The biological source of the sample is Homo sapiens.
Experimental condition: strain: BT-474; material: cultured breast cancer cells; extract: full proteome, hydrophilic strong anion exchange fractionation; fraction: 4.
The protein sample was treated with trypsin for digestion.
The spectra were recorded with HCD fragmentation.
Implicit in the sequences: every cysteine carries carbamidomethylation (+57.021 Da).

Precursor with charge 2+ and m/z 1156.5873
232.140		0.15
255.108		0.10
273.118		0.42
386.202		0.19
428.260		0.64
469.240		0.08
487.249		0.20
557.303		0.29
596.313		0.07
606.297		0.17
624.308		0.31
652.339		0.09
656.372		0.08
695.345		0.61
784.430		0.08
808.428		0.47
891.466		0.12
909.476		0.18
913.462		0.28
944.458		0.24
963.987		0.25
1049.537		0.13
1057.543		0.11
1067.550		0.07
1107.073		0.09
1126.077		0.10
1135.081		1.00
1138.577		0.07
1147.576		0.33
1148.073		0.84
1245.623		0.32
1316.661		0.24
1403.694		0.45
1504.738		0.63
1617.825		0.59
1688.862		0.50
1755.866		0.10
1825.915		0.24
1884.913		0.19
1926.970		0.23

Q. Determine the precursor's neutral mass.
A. 2311.160 Da, calculated as (m/z − 1.00728) × 2.

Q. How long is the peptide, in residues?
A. The peptide has 22 residues.

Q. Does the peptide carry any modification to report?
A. Yes - carbamylation on the N-terminus.

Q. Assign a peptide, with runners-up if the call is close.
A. [Carbamyl]-GTAITHALTSASTLCQVEPVGR
How sure: almost certain

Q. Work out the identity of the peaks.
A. 232.140 -> y2; 255.108 -> b3-H2O; 273.118 -> b3; 386.202 -> b4; 428.260 -> y4; 469.240 -> b5-H2O; 487.249 -> b5; 557.303 -> y5; 596.313 -> a6; 606.297 -> b6-H2O; 624.308 -> b6; 656.372 -> y6; 695.345 -> b7; 784.430 -> y7; 808.428 -> b8; 891.466 -> b9-H2O; 909.476 -> b9; 913.462 -> y17^2+; 944.458 -> y8; 963.987 -> y18^2+; 1049.537 -> b11-H2O; 1057.543 -> y9; 1067.550 -> b11; 1147.576 -> p-H2O^2+; 1148.073 -> p-NH3^2+; 1245.623 -> y11; 1316.661 -> y12; 1403.694 -> y13; 1504.738 -> y14; 1617.825 -> y15; 1688.862 -> y16; 1755.866 -> b17; 1825.915 -> y17; 1884.913 -> b18; 1926.970 -> y18

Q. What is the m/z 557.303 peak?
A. Peak m/z 557.303 -> y5: the last 5 residues (EPVGR), charge 1+.

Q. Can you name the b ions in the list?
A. b3, b4, b5, b6, b7, b8, b9, b11, b17 and b18.

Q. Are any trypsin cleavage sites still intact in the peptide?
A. It has none.